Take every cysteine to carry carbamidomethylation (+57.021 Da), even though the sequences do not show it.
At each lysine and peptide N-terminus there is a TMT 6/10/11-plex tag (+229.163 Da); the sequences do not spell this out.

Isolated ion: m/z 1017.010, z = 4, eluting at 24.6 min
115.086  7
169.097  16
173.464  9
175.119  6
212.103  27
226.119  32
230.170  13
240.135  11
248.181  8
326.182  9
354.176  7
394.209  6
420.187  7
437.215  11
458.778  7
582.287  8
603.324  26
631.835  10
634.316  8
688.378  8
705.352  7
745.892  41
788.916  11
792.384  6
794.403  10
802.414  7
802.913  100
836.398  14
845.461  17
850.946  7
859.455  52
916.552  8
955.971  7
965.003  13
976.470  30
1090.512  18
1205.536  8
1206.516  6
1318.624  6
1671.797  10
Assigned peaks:
- 175.119: y1 +R
- 634.316: y6
- 705.352: y7 +A
- 792.384: y8 +S
- 976.470: y10 +PS
- 1090.512: y11 +N
- 1205.536: y12 +D
- 1318.624: y13 +L
- 1671.797: y17
- 836.398: y17++
- 955.971: y20++ +PAA
- 916.552: b4
- 458.778: b4++
- 603.324: b7++ +SSN(deam)
- 631.835: b8++ +G
- 688.378: b9++ +I
- 745.892: b10++ +D
- 802.913: b11++ +N
- 859.455: b12++ +I
- 965.003: b14++ +PN
- 794.403: b11-NH3++
- 850.946: b12-NH3++
- 169.097: internal PA
- 212.103: internal PN
- 226.119: internal PQ
- 240.135: internal PAA
- 354.176: internal PGAQ
- 394.209: internal PQPA
- 437.215: internal PNPQ
- 582.287: internal PGAQLD
- 230.170: cleaved tag
Putative peptide: KVDDSSN(deam)GIDNIPNPQPAAPGAQLDNPSSAGSEVSR with an M+1 precursor
Confidence: likely
Other contenders: KVDDSSN(deam)GIDNIPNPQ(deam)PAAPGAQLDNPSSAGSEVSR - unlikely
A deamidated peptide is hard to tell from a heavier isotope of the unmodified one.
From protein: Septin-like protein (CTHT_0032480, G0S572) | Species: Chaetomium thermophilum

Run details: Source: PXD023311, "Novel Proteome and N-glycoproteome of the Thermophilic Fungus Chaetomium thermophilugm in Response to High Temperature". Sample from Thermochaetoides thermophila. Experimental condition: strain: CGMCC 3.17990; material: mycelium; medium: CCM medium; time: 3 days growth; temperature: 30, 50 and 55 °C mixed in one TMT set; fraction: 2. Digest: trypsin. Precursors were fragmented using HCD; instrument: Q Exactive Plus.